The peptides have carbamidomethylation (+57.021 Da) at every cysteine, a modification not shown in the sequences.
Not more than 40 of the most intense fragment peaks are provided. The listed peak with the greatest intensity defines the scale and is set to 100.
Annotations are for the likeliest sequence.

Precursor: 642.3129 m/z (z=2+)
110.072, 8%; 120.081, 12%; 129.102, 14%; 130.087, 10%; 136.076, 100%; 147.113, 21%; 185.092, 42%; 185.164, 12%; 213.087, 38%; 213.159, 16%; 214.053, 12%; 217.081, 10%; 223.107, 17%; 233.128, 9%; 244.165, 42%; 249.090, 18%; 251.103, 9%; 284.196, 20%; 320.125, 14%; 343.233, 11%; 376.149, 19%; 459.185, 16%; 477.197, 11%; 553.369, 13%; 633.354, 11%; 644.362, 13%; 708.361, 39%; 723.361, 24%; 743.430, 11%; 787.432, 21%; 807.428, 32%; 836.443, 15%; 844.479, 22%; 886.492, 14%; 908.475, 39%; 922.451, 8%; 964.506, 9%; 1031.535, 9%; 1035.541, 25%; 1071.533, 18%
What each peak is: y1 +K at 147.113, y6 at 708.361, y7 +V at 807.428, y8 +T at 908.475, y9 +Y at 1071.533, b2 +DP at 213.087, b3 +Y at 376.149, b4 +T at 477.197, y1-H2O at 129.102, y1-NH3 at 130.087, y6-CH4SO at 644.362, y7-CH4SO at 743.430, y8-CH4SO at 844.479, b4-H2O at 459.185, a2 at 185.092, M(+15.99)T internal at 249.090, AM(+15.99)T internal at 320.125, immonium Y at 136.076
Assignment: DPYTVAM(+15.99)TLEK
Confidence: very strong
Competing matches: n/a
PTMs: oxidation on M7; Share of listed intensity explained: 59%; Measured neutral mass: 1282.611 Da; Order taken from the database: D1-P2, A6-E10

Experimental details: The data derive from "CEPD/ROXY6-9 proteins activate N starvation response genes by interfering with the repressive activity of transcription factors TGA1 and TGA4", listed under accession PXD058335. This one is from Arabidopsis thaliana. Proximity labeling (TurboID) was used to identify proteins near the glutaredoxin-like protein ROXY9/CEPD in Arabidopsis roots, to understand how CEPDs activate nitrogen starvation response genes through TGA1/TGA4 transcription factors. Roots from UBQ10:HA2-TurboID-ROXY9 lines (cepd quadruple mutant background) and a UBQ10:HA2-TurboID control line, grown under full-nutrition or full-to-low nitrogen transfer regimes, were biotin-labeled in 4 independent experiments. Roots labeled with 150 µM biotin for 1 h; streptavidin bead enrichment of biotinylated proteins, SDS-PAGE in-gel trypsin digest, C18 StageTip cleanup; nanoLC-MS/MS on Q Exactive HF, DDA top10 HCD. Conditions of this sample: strain: Col-0; material: root; treatment: biotin 150 µM, 1 h; extract: streptavidin pull-down of biotinylated proteins. Digestion of the proteins employed trypsin. Acquisition instrument: Q Exactive HF. These are deconvoluted peaks, so an ion of higher charge, the precursor included, can appear at its 1+ m/z.